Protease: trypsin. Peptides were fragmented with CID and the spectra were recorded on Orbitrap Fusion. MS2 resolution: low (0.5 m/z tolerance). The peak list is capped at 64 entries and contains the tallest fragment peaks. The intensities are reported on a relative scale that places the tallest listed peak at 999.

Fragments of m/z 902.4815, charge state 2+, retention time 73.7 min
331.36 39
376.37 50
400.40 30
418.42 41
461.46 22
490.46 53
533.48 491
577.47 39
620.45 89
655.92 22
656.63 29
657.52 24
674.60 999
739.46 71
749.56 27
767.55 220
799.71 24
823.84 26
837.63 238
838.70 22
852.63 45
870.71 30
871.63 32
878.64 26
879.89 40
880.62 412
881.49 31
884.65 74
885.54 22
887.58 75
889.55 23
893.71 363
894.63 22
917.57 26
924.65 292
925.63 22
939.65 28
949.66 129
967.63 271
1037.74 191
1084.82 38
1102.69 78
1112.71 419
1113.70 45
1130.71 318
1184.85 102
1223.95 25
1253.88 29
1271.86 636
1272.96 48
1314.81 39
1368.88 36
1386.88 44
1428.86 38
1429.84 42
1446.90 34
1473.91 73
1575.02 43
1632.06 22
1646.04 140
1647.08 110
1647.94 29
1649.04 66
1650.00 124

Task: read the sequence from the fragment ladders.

With a charge of 2+, the precursor at m/z 902.4815 amounts to 1802.948 Da as a neutral molecule.

y ladder, starting at 19.018 for water plus a proton, read from the C-terminus:
y1 376.37: +357.35 = K(+229.16)
y2 490.46: +114.09 = N
y3 577.47: +87.01 = S
y4 674.60: +97.13 = P
y5 837.63: +163.03 = Y
y6 924.65: +87.02 = S
y7 1037.74: +113.09 = L/I
y8 1184.85: +147.11 = F
y9 1271.86: +87.01 = S
y10 1386.88: +115.02 = D
y11 1473.91: +87.03 = S
Spacing between the final y ion and MH+: 330.05 = T with the terminal +229.16

Take a proton (1.007) as the start and read the b series from the N-terminus:
b1 331.36: +330.35 = T with the terminal +229.16
b2 418.42: +87.06 = S
b3 533.48: +115.06 = D
b4 620.45: +86.97 = S
b5 767.55: +147.10 = F
b6 880.62: +113.07 = L/I
b7 967.63: +87.01 = S
b8 1130.71: +163.08 = Y
b10 1314.81: +184.10 = a gap, perhaps A + L/I, or P + S
b11 1428.86: +114.05 = N
Gap from the last b ion to MH+ - H2O: 357.09 = K(+229.16)

The spectrum is assigned to (+229.16)-TSDSFLSYPSNK(+229.16), calculated mass 1802.946 Da. The mass differences alone cannot distinguish L from I.

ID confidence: firm, 99%
Annotated peaks:
y1+	376.37
y2+	490.46
y3+	577.47
y4+	674.60
y5+	837.63
y6+	924.65
y7+	1037.74
y8+	1184.85
y9+	1271.86
y10+	1386.88
y11+	1473.91
b1+	331.36
b2+	418.42
b3+	533.48
b4+	620.45
b5+	767.55
b6+	880.62
b7+	967.63
b8+	1130.71
b10+	1314.81
b11+	1428.86
y4-H2O+	656.63
y9-H2O+	1253.88
y10-H2O+	1368.88
b2-H2O+	400.40
b5-H2O+	749.56
b7-H2O+	949.66
b8-H2O+	1112.71
a5+	739.46
a6+	852.63
a7+	939.65
a8+	1102.69
p-H2O++	893.71
y5+ isotope	838.70
b6+ isotope	881.49
y6+ isotope	925.63
y9+ isotope	1272.96
b11+ isotope	1429.84